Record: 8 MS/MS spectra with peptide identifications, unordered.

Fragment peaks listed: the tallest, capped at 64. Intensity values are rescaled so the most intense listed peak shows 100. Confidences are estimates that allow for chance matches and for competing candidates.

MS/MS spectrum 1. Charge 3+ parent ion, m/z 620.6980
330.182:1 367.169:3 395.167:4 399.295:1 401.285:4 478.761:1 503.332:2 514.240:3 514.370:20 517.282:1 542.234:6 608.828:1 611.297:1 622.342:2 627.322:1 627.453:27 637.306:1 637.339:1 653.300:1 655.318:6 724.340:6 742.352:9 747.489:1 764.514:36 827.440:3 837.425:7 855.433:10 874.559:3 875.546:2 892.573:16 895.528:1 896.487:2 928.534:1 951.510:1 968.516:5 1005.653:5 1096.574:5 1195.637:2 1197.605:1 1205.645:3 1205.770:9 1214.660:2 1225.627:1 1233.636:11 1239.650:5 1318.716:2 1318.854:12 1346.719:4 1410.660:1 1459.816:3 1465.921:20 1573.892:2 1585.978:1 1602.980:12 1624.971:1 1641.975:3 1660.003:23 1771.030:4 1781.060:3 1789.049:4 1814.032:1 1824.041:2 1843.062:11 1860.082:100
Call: AEGHFLSILQHLLLIR [very strong]
Modified residues: none
Molecular formula: C87H142N24O21
Intensity explained: 87%
Source protein: Protein diaphanous homolog 3 (Diaph3, Q9Z207)
Position in protein: 412-427
Order not fixed by the main ion series: L14-R16
Ion assignments:
401.285 → y3
514.370 → y4
627.453 → y5
764.514 → y6
892.573 → y7
1005.653 → y8
503.332 → y8++
1205.770 → y10
1318.854 → y11
1465.921 → y12
1602.980 → y13
1660.003 → y14
1789.049 → y15
395.167 → b4
542.234 → b5
655.318 → b6
742.352 → b7
855.433 → b8
968.516 → b9
1096.574 → b10
1233.636 → b11
1346.719 → b12
747.489 → y6-NH3
875.546 → y7-NH3
1771.030 → y15-H2O
637.306 → b6-H2O
724.340 → b7-H2O
837.425 → b8-H2O
367.169 → a4
514.240 → a5
627.322 → a6
827.440 → a8
1205.645 → a11
1318.716 → a12
1860.082 → p

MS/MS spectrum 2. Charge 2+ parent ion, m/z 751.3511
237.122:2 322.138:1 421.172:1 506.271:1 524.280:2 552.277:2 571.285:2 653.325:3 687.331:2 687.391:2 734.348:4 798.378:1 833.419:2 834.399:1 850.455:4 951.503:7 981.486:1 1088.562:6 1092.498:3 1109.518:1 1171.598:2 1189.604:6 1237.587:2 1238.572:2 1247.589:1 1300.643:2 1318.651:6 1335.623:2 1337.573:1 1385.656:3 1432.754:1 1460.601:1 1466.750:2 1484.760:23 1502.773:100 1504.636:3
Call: TYGAEFVYSEHAK [strong]
Modified residues: none
Molecular formula: C69H96N16O22
Intensity explained: 9%
Source protein: DnaJ heat shock protein family (Hsp40) member C13 (Dnajc13, D4AFX7)
Position in protein: 1677-1689
Order not fixed by the main ion series: T1-Y2, E5-F6, S9-K13
Ion assignments:
571.285 → y5
734.348 → y6
833.419 → y7
1109.518 → y9
1237.587 → y11
322.138 → b3
1092.498 → y9-NH3
1337.573 → b12-H2O
237.122 → a2

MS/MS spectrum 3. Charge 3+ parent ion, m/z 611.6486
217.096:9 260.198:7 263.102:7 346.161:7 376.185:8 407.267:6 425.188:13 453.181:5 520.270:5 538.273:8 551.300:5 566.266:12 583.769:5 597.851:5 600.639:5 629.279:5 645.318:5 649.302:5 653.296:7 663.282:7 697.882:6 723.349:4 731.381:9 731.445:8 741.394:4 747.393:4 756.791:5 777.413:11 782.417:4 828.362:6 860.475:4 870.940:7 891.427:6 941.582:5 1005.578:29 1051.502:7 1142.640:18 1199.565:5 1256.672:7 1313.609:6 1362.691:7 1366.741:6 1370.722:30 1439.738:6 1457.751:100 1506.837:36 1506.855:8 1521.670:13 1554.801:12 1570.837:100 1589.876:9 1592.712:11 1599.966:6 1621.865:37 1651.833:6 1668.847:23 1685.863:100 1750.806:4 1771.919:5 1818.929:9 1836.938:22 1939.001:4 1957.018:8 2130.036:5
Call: FDLSNNHPLGM[+15.9949]AIFLK [very strong]
Modified residues: oxidation on M11
Molecular formula: C84H129N21O23S
Intensity explained: 61%
Source protein: Fatty acid synthase (Fasn, P19096)
Position in protein: 1765-1780
Order not fixed by the main ion series: P8-I13, L15-K16
Ion assignments:
260.198 → y2
407.267 → y3
1005.578 → y9
1142.640 → y10
1256.672 → y11
1370.722 → y12
1457.751 → y13
1570.837 → y14
1685.863 → y15
263.102 → b2
376.185 → b3
828.362 → b7
731.445 → y7-CH4SO
941.582 → y9-CH4SO
1439.738 → y13-H2O
1506.837 → y14-CH4SO
777.413 → y14-NH3++
1621.865 → y15-CH4SO
453.181 → int. SNNH

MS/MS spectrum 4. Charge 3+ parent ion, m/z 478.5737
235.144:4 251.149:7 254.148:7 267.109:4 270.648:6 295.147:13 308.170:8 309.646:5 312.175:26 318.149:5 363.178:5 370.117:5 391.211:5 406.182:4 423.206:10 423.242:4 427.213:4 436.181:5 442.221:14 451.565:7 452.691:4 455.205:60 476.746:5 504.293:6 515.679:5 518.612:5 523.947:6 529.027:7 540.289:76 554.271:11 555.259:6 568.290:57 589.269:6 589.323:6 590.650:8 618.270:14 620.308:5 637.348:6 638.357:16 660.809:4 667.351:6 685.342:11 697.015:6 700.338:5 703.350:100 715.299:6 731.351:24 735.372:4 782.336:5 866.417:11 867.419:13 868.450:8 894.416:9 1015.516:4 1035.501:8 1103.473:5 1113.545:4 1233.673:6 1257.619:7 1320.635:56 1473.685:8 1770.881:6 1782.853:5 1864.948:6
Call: IHGM[+15.9949]LYYVEHR [very strong]
Modified residues: oxidation on M4
Molecular formula: C65H96N18O17S
Intensity explained: 66%
Source protein: Prolyl endopeptidase-like (Prepl, Q8C167)
Position in protein: 294-304
Order not fixed by the main ion series: V8-E9, H10-R11
Ion assignments:
312.175 → y2
540.289 → y4
270.648 → y4++
703.350 → y5
866.417 → y6
1320.635 → y10
660.809 → y10++
251.149 → b2
308.170 → b3
455.205 → b4
568.290 → b5
731.351 → b6
894.416 → b7
295.147 → y2-NH3
423.206 → y3-H2O
685.342 → y5-H2O
555.259 → y8-NH3++
391.211 → b4-CH4SO
504.293 → b5-CH4SO
667.351 → b6-CH4SO
427.213 → a4
267.109 → int. EH
318.149 → int. GM[+15.9949]L

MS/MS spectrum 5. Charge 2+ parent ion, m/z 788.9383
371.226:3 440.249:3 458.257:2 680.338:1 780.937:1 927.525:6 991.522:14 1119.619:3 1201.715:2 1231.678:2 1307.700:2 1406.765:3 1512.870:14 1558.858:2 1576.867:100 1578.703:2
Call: GLVTSKPTLATM[+15.9949]SVR [strong]
Modified residues: oxidation on M12
Molecular formula: C67H121N19O22S
Intensity explained: 86%
Source protein: Nischarin (Nisch, Q80TM9)
Position in protein: 235-249
Order not fixed by the main ion series: G1-L2, P7-L9, A10-R15
Ion assignments:
680.338 → y6
991.522 → y9
1119.619 → y10
1307.700 → y12
1406.765 → y13
371.226 → b4
458.257 → b5
927.525 → y9-CH4SO
440.249 → b5-H2O
1576.867 → p

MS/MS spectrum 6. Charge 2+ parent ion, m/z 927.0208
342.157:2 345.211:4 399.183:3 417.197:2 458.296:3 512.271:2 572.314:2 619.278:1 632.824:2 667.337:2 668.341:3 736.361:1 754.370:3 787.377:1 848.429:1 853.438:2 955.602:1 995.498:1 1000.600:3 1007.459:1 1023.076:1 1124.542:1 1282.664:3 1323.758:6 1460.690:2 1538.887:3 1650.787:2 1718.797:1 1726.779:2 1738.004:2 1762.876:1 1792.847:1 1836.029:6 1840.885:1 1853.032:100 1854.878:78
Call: DTVTIHSVGGTITILPTK [strong]
Modified residues: none
Molecular formula: C82H141N21O27
Intensity explained: 54%
Source protein: Serine/threonine-protein kinase SMG1 (Smg1, Q8BKX6)
Position in protein: 2115-2132
Order not fixed by the main ion series: T2-T4, G9-T13, P16-K18
Ion assignments:
345.211 → y3
458.296 → y4
1000.600 → y10
1323.758 → y13
1738.004 → y17
417.197 → b4
667.337 → b6
754.370 → b7
853.438 → b8
1282.664 → b13
399.183 → b4-H2O
512.271 → b5-H2O
736.361 → b7-H2O
632.824 → b13-H2O++
1853.032 → p

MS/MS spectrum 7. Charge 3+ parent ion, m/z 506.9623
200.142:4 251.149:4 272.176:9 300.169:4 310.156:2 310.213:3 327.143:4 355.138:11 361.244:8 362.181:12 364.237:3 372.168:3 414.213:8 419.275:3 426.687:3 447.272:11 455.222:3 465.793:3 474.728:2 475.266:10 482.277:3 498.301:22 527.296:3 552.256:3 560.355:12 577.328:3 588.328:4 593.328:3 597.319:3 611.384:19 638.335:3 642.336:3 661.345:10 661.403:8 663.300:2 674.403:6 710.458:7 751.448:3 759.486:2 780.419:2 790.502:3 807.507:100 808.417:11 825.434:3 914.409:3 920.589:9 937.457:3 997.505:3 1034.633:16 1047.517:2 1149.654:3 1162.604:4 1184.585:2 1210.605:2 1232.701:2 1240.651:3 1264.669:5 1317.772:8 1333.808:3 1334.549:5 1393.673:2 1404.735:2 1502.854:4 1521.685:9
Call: GQWINLPVLHLTK [very strong]
Modified residues: none
Molecular formula: C72H115N19O17
Intensity explained: 60%
Source protein: Aladin (Aaas, P58742)
Position in protein: 40-52
Order not fixed by the main ion series: G1-Q2, L11-K13
Ion assignments:
361.244 → y3
498.301 → y4
611.384 → y5
710.458 → y6
807.507 → y7
920.589 → y8
1034.633 → y9
1333.808 → y11
372.168 → b3
355.138 → b3-NH3
251.149 → int. LH
272.176 → int. WI-CO
300.169 → int. WI
310.213 → int. LPV
364.237 → int. LHL
414.213 → int. WIN
447.272 → int. PVLH
527.296 → int. WINL
560.355 → int. PVLHL
661.403 → int. PVLHLT

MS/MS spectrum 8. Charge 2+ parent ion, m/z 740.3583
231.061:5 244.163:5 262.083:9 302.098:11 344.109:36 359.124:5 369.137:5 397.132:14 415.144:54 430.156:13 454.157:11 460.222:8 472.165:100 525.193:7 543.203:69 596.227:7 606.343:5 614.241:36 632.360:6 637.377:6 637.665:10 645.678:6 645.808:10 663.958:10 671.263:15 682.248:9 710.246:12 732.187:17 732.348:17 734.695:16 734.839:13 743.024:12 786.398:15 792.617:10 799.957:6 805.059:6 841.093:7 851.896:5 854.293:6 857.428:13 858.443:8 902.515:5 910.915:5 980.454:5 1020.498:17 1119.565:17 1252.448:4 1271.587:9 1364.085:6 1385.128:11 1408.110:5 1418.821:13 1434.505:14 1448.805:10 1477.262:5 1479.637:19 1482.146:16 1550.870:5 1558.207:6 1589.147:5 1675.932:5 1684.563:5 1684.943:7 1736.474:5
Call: NM[+15.9949]VVYAGVEEQPK [strong]
Modified residues: oxidation on M2
Molecular formula: C64H102N16O22S
Intensity explained: 10%
Source protein: Proteasome activator complex subunit 4 (Psme4, Q5SSW2)
Position in protein: 1282-1294
Order not fixed by the main ion series: N1-M2, G7-Q11, P12-K13
Ion assignments:
244.163 → y2
786.398 → y7
857.428 → y8
1020.498 → y9
1119.565 → y10
262.083 → b2
460.222 → b4

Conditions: The biological material was derived from Mus musculus. Proximity-biotinylated lysates (1 mg) digested with LysC/trypsin; biotinylated peptides enriched with anti-biotin antibody beads; C18 Stage tips; nanoElute C18 90 min gradient; timsTOF Pro positive mode PASEF. Proteolysis was carried out with trypsin. The measurements were made on timsTOF Pro. Fragment peaks have been charge-reduced to 1+ wherever their charge could be determined.